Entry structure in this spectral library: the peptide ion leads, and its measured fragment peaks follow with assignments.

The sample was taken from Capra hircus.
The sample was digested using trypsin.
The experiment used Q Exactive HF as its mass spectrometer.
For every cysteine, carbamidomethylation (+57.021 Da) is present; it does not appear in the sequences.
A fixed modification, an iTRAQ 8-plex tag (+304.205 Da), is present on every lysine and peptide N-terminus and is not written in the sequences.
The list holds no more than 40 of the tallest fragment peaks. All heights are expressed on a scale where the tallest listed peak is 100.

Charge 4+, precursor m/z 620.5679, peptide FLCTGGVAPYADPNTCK
110.071 <28>
129.102 <14>
133.043 <40> imm(C(cam))
134.093 <17>
136.076 <40> imm(Y)
141.104 <30>
145.100 <21>
147.109 <25>
153.108 <19>
169.097 <18> int AP
201.182 <41>
203.183 <18>
212.103 <27> int PN
216.098 <12> int NT
219.192 <27>
221.195 <13>
233.129 <80> int PY-CO
261.124 <41> int PY
305.207 <25>
332.161 <30> int APY
359.214 <13>
416.234 <13>
433.224 <13>
447.187 <64> int PYAD
451.318 <56> y1
452.277 <100> b1
453.245 <12> y5-H2O 2+
453.736 <18> y5-NH3 2+
537.367 <12> a2
565.362 <61> b2
611.345 <26> y2
634.384 <18>
712.391 <20> y3
725.394 <21> b3
826.437 <14> b4
883.457 <15> b5
906.464 <16> y5-NH3
923.489 <29> y5
940.484 <84> b6
1039.545 <17> b7
Chance of being right: 99%

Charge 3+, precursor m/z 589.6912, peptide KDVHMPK
102.055 <12>
110.071 <100> imm(H)
136.076 <26>
139.087 <16>
141.092 <18>
143.102 <12>
145.100 <12>
147.110 <25>
149.117 <20>
153.109 <10>
157.098 <15>
159.104 <18>
163.112 <21>
165.118 <10>
181.620 <10>
193.110 <10>
201.183 <82>
203.184 <62>
205.191 <38>
219.193 <49>
221.194 <29>
223.200 <22>
305.207 <23> intact tag
323.220 <21>
362.227 <20>
369.255 <12> b1 2+
380.241 <23>
426.770 <94> b2 2+
434.252 <21>
451.315 <40> y1
461.304 <20>
476.305 <19> b3 2+
530.836 <32>
544.836 <27> b4 2+
548.369 <59> y2
565.287 <11>
679.406 <11> y3
689.399 <10>
852.528 <15> b2
874.460 <28>
Chance of being right: 99%

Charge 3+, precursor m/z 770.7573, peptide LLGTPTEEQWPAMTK
101.071 <7> imm(Q)
102.055 <11> imm(E)
110.072 <6>
129.066 <5>
130.065 <8>
132.081 <10>
141.104 <20>
145.101 <7>
147.109 <12>
159.092 <100> imm(W)
169.097 <26> int PA
181.097 <7> int TP-H2O
199.108 <6> int TP
201.182 <12>
203.184 <11>
219.193 <11>
221.194 <9>
241.081 <6>
305.208 <12> intact tag
310.140 <6>
390.298 <6> a1
418.293 <37> b1
426.255 <7> y5 2+
451.314 <20> y1
457.191 <6> int PTEE
531.377 <23> b2
552.363 <21> y2
585.251 <5> int PTEEQ
588.399 <15> b3
645.421 <7>
661.451 <8> a4
671.437 <15> b4-H2O
683.403 <18> y3
689.446 <34> b4
754.439 <13> y4
851.492 <38> y5
887.543 <5> b6
1016.588 <10> b7
1145.633 <9> b8
1273.692 <12> b9
Chance of being right: 99%